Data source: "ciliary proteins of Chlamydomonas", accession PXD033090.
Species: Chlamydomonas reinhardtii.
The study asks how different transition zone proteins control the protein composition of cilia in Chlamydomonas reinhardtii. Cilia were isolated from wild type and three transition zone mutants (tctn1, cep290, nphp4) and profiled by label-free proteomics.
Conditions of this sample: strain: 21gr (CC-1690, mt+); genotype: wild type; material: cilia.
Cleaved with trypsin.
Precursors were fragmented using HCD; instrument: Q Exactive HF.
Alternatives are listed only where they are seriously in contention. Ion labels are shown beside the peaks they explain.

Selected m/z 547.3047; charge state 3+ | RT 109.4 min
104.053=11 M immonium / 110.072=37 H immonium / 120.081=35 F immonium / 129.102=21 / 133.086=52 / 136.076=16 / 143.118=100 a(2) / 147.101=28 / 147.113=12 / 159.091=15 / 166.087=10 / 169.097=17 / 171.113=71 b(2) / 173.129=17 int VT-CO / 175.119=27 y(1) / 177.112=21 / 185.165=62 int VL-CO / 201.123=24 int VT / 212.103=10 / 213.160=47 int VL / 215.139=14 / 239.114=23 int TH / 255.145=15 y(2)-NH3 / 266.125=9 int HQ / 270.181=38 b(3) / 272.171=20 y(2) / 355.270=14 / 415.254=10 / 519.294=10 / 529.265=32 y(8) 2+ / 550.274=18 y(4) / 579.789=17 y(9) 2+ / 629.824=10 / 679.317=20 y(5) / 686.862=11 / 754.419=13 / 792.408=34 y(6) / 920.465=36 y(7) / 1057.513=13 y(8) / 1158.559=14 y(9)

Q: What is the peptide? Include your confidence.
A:
* AVVLVTHQIEFMPR (confidence 0.99)